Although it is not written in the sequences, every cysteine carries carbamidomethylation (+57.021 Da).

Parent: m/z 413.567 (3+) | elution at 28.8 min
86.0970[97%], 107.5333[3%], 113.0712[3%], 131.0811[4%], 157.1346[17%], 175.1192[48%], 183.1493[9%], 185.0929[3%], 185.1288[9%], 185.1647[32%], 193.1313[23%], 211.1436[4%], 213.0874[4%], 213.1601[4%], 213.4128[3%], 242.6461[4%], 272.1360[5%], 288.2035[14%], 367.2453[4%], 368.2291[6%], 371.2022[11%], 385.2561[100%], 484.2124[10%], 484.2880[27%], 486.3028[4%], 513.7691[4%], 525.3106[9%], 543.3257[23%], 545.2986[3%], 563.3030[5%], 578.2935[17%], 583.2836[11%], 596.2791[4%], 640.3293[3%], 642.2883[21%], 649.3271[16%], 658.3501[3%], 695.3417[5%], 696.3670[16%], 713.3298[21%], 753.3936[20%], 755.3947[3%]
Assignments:
- y1 +R, 175.1192
- y2 +I, 288.2035
- y3 +P, 385.2561
- y3²⁺, 193.1313
- y4 +T, 486.3028
- y5 +G, 543.3257
- y6 +D, 658.3501
- y7 +P, 755.3947
- y9²⁺ +RD, 513.7691
- y10²⁺ +V, 563.3030
- b2 +LV, 213.1601
- b4 +RD, 484.2880
- b4²⁺, 242.6461
- b6 +PD, 696.3670
- b7 +G, 753.3936
- y3-H2O, 367.2453
- y3-NH3, 368.2291
- y5-H2O, 525.3106
- a2, 185.1647
- internal PI-CO, 183.1493
- internal DP-CO, 185.0929
- internal PI, 211.1436
- internal DP, 213.0874
- internal RD, 272.1360
- internal VRD, 371.2022
- internal RDPD, 484.2124
- L/I immonium, 86.0970
Best candidate: LVRDPDGTPIR (99%)
PTMs: none | Molecular formula: C53H91N17O17 | Theoretical neutral mass: 1237.6779 Da | Bond coverage: 9 of 10 | Precursor neutral mass: 1237.679 Da

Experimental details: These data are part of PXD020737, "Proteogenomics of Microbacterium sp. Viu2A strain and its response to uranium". The sample material stems from Microbacterium sp. Experimental condition: strain: Viu2A. Digestion: trypsin. Instrument for these spectra: Q Exactive HF.